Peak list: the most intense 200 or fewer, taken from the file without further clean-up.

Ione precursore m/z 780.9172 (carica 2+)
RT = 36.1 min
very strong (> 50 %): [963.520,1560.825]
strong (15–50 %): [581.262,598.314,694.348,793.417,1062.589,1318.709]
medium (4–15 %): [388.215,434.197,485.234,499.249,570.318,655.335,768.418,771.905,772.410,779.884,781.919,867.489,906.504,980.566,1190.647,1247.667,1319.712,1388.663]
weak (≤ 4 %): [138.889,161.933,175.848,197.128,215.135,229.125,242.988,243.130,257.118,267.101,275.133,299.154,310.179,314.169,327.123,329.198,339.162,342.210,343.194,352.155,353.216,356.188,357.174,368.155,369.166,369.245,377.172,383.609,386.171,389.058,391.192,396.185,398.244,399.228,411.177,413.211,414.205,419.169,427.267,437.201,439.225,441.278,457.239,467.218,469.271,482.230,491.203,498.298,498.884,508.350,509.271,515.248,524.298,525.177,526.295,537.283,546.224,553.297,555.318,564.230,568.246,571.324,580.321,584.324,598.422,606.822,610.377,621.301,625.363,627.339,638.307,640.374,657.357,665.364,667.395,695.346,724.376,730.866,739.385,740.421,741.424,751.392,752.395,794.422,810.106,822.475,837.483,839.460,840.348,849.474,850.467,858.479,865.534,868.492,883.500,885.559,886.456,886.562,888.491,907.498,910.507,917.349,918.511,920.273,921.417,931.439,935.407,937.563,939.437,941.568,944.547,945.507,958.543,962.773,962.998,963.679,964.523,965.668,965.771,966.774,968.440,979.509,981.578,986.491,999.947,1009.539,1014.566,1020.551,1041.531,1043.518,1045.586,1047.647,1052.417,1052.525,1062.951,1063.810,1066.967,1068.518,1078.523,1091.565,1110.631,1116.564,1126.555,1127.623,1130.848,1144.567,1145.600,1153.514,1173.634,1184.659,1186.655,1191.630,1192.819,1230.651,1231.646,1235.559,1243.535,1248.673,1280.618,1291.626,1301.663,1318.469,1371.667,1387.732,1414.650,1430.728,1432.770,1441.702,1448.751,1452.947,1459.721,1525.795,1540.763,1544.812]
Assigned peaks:
377.172 → y3
434.197 → y4
581.262 → y5
694.348 → y6
793.417 → y7
906.504 → y8
963.520 → y9
1062.589 → y10
1190.647 → y11
1247.667 → y12
1318.709 → y13
724.376 → y14 2+
243.130 → b2
314.169 → b3
499.249 → b5
598.314 → b6
655.335 → b7
768.418 → b8
867.489 → b9
980.566 → b10
1184.659 → b12
888.491 → y8-H2O
945.507 → y9-H2O
1230.651 → y12-NH3
1430.728 → y14-NH3
638.307 → b7-NH3
751.392 → b8-NH3
849.474 → b9-H2O
850.467 → b9-NH3
215.135 → a2
570.318 → a6
627.339 → a7
740.421 → a8
771.905 → parent-H2O 2+
1560.825 → parent
356.188 → int(AGQV)
369.245 → int(VGIV)
571.324 → a6 13C
695.346 → y6 13C
752.395 → b8-NH3 13C
772.410 → parent-H2O 2+ 13C
794.422 → y7 13C
868.492 → b9 13C
964.523 → y9 13C
981.578 → b10 13C
1248.673 → y12 13C
1319.712 → y13 13C
Possible sequences:
1. LEAGQVGIVLFGSDR: confident, 99%
PTMs: none; Chemical formula: C69H113N19O22; Calculated mass: 1559.8308 Da; Precursor error: -7.0 ppm; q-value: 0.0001; Neutral mass: 1559.820 Da; Peptide ends: one end was not made by the enzyme

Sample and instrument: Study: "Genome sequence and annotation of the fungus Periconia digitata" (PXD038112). The sample was taken from Periconia digitata. Sample conditions: strain: Y3 (CNCM I-4278); material: mycelium. Digestion was done with trypsin. Instrument used: timsTOF Pro.